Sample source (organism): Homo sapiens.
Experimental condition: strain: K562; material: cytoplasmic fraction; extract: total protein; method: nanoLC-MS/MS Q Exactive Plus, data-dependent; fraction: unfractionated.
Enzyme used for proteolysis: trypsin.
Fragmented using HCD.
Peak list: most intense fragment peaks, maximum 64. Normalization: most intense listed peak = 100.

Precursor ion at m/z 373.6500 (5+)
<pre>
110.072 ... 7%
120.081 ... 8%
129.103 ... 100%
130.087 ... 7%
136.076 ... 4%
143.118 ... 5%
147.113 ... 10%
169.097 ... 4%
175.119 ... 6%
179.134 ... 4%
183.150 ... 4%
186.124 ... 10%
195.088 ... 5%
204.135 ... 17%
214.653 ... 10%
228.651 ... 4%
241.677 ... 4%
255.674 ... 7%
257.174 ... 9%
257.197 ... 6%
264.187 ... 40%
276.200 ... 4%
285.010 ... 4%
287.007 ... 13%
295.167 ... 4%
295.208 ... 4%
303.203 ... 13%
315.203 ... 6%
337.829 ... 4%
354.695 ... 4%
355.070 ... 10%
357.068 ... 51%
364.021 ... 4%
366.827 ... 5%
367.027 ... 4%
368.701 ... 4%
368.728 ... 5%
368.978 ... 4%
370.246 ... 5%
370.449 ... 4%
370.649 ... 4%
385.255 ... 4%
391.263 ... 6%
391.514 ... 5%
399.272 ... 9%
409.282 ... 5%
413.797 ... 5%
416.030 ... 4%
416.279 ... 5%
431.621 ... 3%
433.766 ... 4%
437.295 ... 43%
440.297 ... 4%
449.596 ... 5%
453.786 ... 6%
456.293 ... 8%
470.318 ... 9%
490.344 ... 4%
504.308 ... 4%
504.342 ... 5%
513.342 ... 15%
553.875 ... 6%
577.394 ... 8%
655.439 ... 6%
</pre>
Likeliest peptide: GKKAAVGVKKQKKPLVGK - 99%
Chemical formula: C85H158N26O20; Theoretical neutral mass: 1863.2146 Da; Share of listed intensity explained: 48%; Protein's organism: Homo sapiens; Precursor neutral mass: 1863.214 Da
Peak identities:
ion	m/z
y1-H2O	129.103
y1-NH3	130.087
y1	147.113
b2-NH3	169.097
b2	186.124
y2	204.135
b5 2+	228.651
y5 2+	257.174
y3	303.203
p-NH3 5+	370.246
p-NH3 5+ 13C	370.449
p-NH3 5+ 13C2	370.649
b4	385.255
internal-KKAA	399.272
y12 3+	437.295
b5	456.293
y13 3+	470.318
y5	513.342
y10 2+	577.394
y12 2+	655.439